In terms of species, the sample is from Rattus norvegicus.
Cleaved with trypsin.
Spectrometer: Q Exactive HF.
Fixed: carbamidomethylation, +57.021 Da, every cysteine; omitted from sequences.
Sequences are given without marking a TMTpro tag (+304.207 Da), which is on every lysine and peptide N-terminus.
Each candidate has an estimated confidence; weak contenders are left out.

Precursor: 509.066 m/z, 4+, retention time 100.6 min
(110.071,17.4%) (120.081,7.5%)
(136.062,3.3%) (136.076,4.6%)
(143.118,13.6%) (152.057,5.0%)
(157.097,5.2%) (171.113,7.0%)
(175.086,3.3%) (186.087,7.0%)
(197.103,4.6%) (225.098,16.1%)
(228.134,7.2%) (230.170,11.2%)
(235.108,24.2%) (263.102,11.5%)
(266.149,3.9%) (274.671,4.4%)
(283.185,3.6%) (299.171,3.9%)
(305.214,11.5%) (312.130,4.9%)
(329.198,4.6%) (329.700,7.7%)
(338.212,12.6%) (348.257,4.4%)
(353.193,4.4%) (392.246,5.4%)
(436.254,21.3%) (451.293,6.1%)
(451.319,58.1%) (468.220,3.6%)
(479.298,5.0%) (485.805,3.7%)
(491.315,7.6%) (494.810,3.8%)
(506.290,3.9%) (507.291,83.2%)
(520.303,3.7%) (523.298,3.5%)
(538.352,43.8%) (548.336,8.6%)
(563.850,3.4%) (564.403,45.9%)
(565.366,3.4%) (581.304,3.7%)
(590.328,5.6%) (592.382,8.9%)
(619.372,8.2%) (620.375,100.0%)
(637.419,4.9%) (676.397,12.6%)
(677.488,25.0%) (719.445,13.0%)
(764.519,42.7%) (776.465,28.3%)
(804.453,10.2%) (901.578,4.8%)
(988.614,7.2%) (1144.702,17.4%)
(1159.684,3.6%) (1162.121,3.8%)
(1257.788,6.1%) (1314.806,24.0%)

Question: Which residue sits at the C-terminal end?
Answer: Lysine, i.e. K.

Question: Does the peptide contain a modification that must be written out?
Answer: None.

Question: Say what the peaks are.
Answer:
y1 451.319
y2 564.403
y3 677.488
y4 764.519
y5 901.578
y5^2+ 451.293
y6 988.614
y6^2+ 494.810
y8 1144.702
y9 1257.788
y10 1314.806
b1 436.254
b2 507.291
b3 620.375
b4 719.445
b5 776.465
y6-H2O^2+ 485.805
y8-H2O^2+ 563.850
a2 479.298
a3 592.382
int(GL-CO) 143.118
int(VG) 157.097
int(GL) 171.113
int(SH-CO) 197.103
int(SH) 225.098
int(GLG) 228.134
int(SHS) 312.130
Imm-H 110.071
tag ion 305.214

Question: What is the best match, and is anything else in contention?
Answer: MALVGLGVSHSILK
Reliability: secure

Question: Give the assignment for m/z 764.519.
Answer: It is y4 at m/z 764.519: the last 4 residues (SILK), charge 1+.